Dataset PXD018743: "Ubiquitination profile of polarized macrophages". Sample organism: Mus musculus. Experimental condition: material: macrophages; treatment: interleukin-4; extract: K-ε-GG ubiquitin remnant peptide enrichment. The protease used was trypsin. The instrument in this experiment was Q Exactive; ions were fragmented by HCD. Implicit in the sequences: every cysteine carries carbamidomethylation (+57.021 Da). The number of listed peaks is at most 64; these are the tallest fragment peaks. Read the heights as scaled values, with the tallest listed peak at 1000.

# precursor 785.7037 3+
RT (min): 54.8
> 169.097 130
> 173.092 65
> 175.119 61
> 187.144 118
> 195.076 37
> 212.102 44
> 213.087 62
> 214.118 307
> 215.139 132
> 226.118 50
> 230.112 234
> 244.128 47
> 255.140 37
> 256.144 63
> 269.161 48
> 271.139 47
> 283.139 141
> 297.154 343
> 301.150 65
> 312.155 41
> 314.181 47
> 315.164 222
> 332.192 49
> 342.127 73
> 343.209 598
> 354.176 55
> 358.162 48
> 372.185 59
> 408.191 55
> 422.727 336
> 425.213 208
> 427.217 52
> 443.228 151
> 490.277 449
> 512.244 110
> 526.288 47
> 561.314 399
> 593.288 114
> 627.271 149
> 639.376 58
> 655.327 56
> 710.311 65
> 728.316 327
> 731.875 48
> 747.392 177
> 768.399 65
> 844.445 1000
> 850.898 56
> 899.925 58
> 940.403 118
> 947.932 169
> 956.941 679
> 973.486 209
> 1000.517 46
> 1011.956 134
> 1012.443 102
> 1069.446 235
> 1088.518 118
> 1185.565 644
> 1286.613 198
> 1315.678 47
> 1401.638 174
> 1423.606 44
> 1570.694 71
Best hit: AAATQPDGK[GG]DTPDEPWAFPAR
Confidence in the match: confident, 99%
PTMs: a diglycine remnant of ubiquitin on K9
Molecular formula: C103H151N29O35
Mass error: -1.5 ppm
Bonds covered: 15 of 20
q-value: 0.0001
Source protein: Staphylococcal nuclease domain-containing protein 1 (Snd1, Q78PY7)
Taxon: Mus musculus
Precursor neutral mass: 2354.089 Da
Order not fixed by the main ion series: P6-D7, G8-K9, P19-A20
Peak annotations: 844.445 is y7; 956.941 is y16++; 1185.565 is y10; 343.209 is y3; 490.277 is y4; 561.314 is y5; 297.154 is b4-H2O; 422.727 is y7++; 728.316 is int PDGK[GG]DT; 214.118 is b3; 230.112 is int TQ; 315.164 is b4; 973.486 is y8; 425.213 is b5-H2O; 1286.613 is y11; 747.392 is y6; 1401.638 is y12; 947.932 is y16-H2O++; 443.228 is b5; 627.271 is int PDGK[GG]D; 283.139 is int ATQ-H2O; 169.097 is int PA; 1088.518 is y9; 593.288 is y10++; 512.244 is int PDGK[GG]; 342.127 is int PDE; 173.092 is int AT; 301.150 is int ATQ; 213.087 is int PD; 175.119 is y1; 372.185 is int AATQ; 850.898 is y14++; 226.118 is int QP; 244.128 is int AAT; 212.102 is int TQ-H2O